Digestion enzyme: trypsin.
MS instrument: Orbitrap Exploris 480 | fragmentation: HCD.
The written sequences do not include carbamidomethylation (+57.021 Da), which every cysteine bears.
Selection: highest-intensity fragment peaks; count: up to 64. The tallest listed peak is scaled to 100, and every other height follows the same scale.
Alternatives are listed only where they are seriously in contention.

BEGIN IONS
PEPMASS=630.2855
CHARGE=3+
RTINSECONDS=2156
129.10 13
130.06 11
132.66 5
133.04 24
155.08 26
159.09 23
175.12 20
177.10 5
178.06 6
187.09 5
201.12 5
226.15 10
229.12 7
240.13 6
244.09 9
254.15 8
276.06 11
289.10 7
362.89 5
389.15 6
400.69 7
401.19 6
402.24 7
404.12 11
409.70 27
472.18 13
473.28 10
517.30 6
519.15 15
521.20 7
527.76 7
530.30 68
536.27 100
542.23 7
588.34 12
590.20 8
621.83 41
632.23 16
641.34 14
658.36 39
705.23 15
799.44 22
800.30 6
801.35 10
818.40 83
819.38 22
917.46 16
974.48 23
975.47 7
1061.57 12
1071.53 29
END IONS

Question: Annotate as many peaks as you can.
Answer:
175.12 → y1 +R
402.24 → y3 +QV
473.28 → y4 +A
530.30 → y5 +G
658.36 → y6 +Q
818.40 → y7 +C
409.70 → y7 2+
917.46 → y8 +V
974.48 → y9 +G
1071.53 → y10 +P
536.27 → y10 2+
229.12 → b2 +ID
389.15 → b3 +C
632.23 → b5 +DQ
641.34 → y6-NH3
401.19 → y7-NH3 2+
527.76 → y10-NH3 2+
800.30 → b6-H2O
201.12 → a2
155.08 → int(PG)
244.09 → int(DQ)
254.15 → int(PGV)
276.06 → int(DC)
289.10 → int(CQ)
404.12 → int(CDQ)
519.15 → int(DCDQ)
590.20 → int(CDQW)
133.04 → immonium C(cam)
159.09 → immonium W

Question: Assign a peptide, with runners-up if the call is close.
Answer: {"IDCDQWPGVCQGAQVR": "99%"}